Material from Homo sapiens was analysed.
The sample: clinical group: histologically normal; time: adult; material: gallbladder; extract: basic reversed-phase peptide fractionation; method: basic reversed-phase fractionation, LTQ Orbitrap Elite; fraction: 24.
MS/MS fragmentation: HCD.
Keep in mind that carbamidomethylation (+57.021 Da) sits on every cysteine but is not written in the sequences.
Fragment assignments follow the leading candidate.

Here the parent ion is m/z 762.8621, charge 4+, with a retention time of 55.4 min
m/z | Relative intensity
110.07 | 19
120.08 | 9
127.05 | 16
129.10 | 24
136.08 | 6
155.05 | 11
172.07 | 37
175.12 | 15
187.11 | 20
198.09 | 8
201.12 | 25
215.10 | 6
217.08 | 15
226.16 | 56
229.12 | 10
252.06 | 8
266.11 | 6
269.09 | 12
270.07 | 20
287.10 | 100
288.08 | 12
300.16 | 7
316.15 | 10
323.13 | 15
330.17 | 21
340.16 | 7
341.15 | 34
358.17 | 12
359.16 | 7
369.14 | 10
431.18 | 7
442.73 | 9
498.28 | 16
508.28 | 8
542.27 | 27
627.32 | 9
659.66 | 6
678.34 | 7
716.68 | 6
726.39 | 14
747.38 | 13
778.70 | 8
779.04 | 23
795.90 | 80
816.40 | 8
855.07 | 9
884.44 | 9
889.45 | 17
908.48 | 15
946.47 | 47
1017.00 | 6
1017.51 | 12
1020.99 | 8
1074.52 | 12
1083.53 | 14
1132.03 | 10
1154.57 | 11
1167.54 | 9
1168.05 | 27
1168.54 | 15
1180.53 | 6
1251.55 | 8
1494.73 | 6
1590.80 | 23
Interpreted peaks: 175.12 [y1 +R] | 498.28 [y4 +HSV] | 627.32 [y5 +E] | 726.39 [y6 +V] | 889.45 [y7 +Y] | 946.47 [y8 +G] | 1083.53 [y9 +H] | 542.27 [y9^2] | 1154.57 [y10 +A] | 747.38 [y13^2 +PEI] | 1590.80 [y14 +P] | 795.90 [y14^2] | 908.48 [y16^2 +PK] | 1017.00 [y18^2 +GC] | 678.34 [y18^3] | 1074.52 [y19^2 +D] | 716.68 [y19^3] | 1132.03 [y20^2 +D] | 1167.54 [y21^2 +A] | 778.70 [y21^3] | 816.40 [y22^3 +I] | 172.07 [b2 +GN] | 287.10 [b3 +D] | 155.05 [b2-NH3] | 269.09 [b3-H2O] | 270.07 [b3-NH3] | 369.14 [b4-NH3] | 187.11 [int(SV)] | 201.12 [int(VT)] | 215.10 [int(DV)] | 217.08 [int(TD)] | 226.16 [int(PK)] | 229.12 [int(DI)] | 288.08 [int(DDG)] | 300.16 [int(DIA)] | 316.15 [int(DVT)] | 330.17 [int(TDI)] | 431.18 [int(DVTD)] | 508.28 [int(PPEIA)] | 110.07 [immonium H] | 136.08 [immonium Y] | 1017.51 [y18^2 13C]
Top hit: GNDVTDIADDGCPKPPEIAHGYVEHSVR [0.99]
Theoretical neutral mass: 3047.4043 Da
Error: +4.9 ppm
Explained intensity: 74%
Source protein: Haptoglobin (HP, P00738)
Position in protein: 22-49
Organism: Homo sapiens
Observed mass: 3047.419 Da
Order taken from the database: G1-N2, V4-D6, G11-C12, P13-K14, P16-I18, H25-V27